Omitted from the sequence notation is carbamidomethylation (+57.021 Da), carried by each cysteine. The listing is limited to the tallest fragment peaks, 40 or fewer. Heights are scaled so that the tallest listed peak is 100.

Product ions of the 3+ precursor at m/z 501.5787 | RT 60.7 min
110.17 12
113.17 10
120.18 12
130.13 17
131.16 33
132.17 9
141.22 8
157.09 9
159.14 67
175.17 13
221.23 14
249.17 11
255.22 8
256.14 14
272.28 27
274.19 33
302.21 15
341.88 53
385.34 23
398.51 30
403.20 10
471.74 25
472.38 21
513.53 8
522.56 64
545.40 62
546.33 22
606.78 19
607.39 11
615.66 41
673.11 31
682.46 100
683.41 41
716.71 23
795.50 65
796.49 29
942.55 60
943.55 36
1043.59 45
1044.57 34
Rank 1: ASDWTFLHCLPR
Confidence in the match: near certain, 99%
Modifications: only the fixed ones | Molecular formula: C68H99N19O18S | Calculated mass: 1501.7136 Da | Precursor error: +0.4 ppm | Matched intensity: 83% | Cleavages seen: 11 of 11 | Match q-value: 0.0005 | Protein's organism: Homo sapiens | Observed mass: 1501.714 Da | Termini: one end was not made by the enzyme
Marked peaks: {"H immonium": 110.17, "F immonium": 120.18, "a2": 131.16, "b2-H2O": 141.22, "y1-H2O": 157.09, "y1": 175.17, "y2-NH3": 255.22, "b3-H2O": 256.14, "y2": 272.28, "b3": 274.19, "y5 2+": 341.88, "y3": 385.34, "y6 2+": 398.51, "y7 2+": 471.74, "y8-H2O 2+": 513.53, "y8 2+": 522.56, "y4": 545.40, "y4 M+1": 546.33, "b10-H2O 2+": 607.39, "y9 2+": 615.66, "y10 2+": 673.11, "y5": 682.46, "y5 M+1": 683.41, "y11 2+": 716.71, "y6": 795.50, "y6 M+1": 796.49, "y7": 942.55, "y7 M+1": 943.55, "y8": 1043.59, "y8 M+1": 1044.57}

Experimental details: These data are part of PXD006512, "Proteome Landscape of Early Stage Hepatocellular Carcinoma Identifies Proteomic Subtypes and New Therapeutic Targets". Organism(s): Homo sapiens. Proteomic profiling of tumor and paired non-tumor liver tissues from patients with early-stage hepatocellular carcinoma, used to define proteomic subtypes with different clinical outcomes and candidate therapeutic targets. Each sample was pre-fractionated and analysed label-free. The digest was prepared with trypsin. Which instrument and fragmentation? Orbitrap Fusion and HCD. The fragment scans are low resolution (about ±0.5 m/z).